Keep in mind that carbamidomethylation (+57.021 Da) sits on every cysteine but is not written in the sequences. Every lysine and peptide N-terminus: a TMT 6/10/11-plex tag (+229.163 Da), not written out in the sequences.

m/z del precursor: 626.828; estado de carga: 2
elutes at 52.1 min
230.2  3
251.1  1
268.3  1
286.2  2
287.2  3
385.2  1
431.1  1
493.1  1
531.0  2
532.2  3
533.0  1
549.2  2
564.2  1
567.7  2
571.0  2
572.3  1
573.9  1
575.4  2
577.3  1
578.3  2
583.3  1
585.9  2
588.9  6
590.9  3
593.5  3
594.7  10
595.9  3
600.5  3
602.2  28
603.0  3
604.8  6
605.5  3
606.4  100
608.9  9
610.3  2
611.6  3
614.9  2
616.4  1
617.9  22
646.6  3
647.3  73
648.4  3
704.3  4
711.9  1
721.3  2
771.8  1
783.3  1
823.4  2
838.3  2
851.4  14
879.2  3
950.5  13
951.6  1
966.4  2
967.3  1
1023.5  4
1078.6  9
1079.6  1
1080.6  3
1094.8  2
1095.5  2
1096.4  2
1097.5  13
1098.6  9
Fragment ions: 606.4 y5, 966.4 y9, 287.2 b1 +G, 647.3 b5, 851.4 b7 +GF, 950.5 b8 +V, 1078.6 b9 +Q, 286.2 y2-17, 823.4 a7, 617.9 precursor-18(2+), 648.4 b5+i, 951.6 b8+i, 967.3 y9+i, 1079.6 b9+i
Rank 1: GSGTN[Deamidated]GFVQR [99%]
Molecular formula: C50[13C]4H86N15[15N]O18
Calculated mass: 1251.6411 Da
Share of listed intensity explained: 59%
Cleavages seen: 5 of 9
Protein match: Serine/arginine repetitive matrix protein 2 (PAPYR_6153, A0ABQ8UJS0)
Position in protein: 13-22
Order not shown by the fragments: S2-N5, G6-F7

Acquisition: This one is from Paratrimastix pyriformis. The sample: material: cells; tmt channels: differential centrifugation subcellular fractions (LOPIT). Proteins were proteolysed with trypsin. Run on Orbitrap Fusion, fragmented with CID. Fragments were measured at unit resolution, so match them within 0.5 m/z.